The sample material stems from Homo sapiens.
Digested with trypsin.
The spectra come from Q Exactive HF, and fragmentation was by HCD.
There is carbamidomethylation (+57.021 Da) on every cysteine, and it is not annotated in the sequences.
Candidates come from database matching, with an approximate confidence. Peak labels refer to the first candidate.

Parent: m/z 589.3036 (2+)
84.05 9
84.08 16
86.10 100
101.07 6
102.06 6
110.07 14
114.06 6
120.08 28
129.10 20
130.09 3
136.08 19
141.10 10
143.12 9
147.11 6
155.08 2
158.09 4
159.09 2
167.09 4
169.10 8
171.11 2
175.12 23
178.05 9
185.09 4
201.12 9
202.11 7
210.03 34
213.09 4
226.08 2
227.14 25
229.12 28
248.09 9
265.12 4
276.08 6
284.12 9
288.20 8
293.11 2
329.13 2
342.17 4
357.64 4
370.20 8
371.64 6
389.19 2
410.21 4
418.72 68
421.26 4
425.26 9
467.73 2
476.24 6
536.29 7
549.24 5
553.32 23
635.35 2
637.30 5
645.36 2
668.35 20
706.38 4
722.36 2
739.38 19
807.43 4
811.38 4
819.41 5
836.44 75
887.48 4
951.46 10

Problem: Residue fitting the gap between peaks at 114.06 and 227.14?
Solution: Difference 113.08, in line with leucine or isoleucine (L/I) (residue mass 113.08).

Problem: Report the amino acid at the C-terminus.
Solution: R, that is, arginine.

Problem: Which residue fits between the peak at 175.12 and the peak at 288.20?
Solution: The match is leucine or isoleucine (L/I): gap 113.08, residue mass 113.08.

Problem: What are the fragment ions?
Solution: 175.12 (y1 +R), 288.20 (y2 +L), 425.26 (y3 +H), 553.32 (y4 +Q), 668.35 (y5 +D), 739.38 (y6 +A), 370.20 (y6 2+), 836.44 (y7 +P), 418.72 (y7 2+), 951.46 (y8 +D), 476.24 (y8 2+), 114.06 (b1 +[Acetyl]-A), 227.14 (b2 +L), 342.17 (b3 +D), 158.09 (y1-NH3), 536.29 (y4-NH3), 722.36 (y6-NH3), 819.41 (y7-NH3), 410.21 (y7-NH3 2+), 141.10 (int PA-CO), 169.10 (int PA), 185.09 (int DP-CO), 201.12 (int LD-CO), 213.09 (int DP), 229.12 (int LD), 284.12 (int DPA), 549.24 (int PADQH), 84.05 (Q-NH3 immonium), 86.10 (L/I immonium), 101.07 (Q immonium), 110.07 (H immonium)

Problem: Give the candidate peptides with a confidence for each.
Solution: [Acetyl]-ALDPADQHLR - secure

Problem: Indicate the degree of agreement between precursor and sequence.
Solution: A theoretical m/z of 589.3016 puts the error at +3.3 ppm.